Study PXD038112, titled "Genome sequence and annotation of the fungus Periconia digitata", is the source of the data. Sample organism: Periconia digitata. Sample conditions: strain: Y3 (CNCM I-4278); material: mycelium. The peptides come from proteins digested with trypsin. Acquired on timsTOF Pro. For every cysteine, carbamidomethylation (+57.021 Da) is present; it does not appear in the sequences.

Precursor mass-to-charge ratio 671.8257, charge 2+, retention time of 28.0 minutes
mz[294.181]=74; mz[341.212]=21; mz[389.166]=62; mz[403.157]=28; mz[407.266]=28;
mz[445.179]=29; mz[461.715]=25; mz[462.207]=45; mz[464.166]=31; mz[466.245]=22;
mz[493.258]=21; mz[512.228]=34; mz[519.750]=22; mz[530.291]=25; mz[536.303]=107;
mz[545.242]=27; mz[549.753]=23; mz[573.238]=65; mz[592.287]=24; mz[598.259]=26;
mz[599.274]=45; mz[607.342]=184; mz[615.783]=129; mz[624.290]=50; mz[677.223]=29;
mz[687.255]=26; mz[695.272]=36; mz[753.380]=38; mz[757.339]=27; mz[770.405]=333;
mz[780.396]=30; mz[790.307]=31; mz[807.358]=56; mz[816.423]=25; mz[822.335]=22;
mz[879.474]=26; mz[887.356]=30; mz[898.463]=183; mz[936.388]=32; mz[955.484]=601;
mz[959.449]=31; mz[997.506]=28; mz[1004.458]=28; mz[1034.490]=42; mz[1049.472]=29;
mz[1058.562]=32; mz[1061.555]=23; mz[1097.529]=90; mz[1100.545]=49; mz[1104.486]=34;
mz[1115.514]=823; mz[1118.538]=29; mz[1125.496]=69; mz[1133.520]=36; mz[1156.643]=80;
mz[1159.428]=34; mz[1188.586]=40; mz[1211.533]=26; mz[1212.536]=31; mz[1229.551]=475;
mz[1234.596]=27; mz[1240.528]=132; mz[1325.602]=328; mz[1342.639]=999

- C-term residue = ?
  Residue: lysine (K).

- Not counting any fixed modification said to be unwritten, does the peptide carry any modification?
  Modifications to report: none.

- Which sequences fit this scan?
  {"INCGQYAELFK": "secure, 99%"}

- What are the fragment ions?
  294.181 -> y(2) | 407.266 -> y(3) | 445.179 -> b(4) | 536.303 -> y(4) | 549.753 -> y(9)-NH3++ | 573.238 -> b(5) | 607.342 -> y(5) | 753.380 -> y(6)-NH3 | 770.405 -> y(6) | 790.307 -> b(7)-NH3 | 807.358 -> b(7) | 898.463 -> y(7) | 936.388 -> b(8) | 955.484 -> y(8) | 1049.472 -> b(9) | 1097.529 -> y(9)-H2O | 1115.514 -> y(9) | 1211.533 -> y(10)-H2O | 1212.536 -> y(10)-NH3 | 1229.551 -> y(10) | 1342.639 -> parent

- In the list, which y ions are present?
  y2, y3, y4, y5, y6, y7, y8, y9 and y10.

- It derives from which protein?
  mitogen-activated protein kinase kinase kinase (PDIGIT_LOCUS1501, A0A9W4U4Y1), residues 80 to 90.

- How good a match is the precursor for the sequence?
  Theory gives m/z 671.8266; the error is then -1.4 ppm.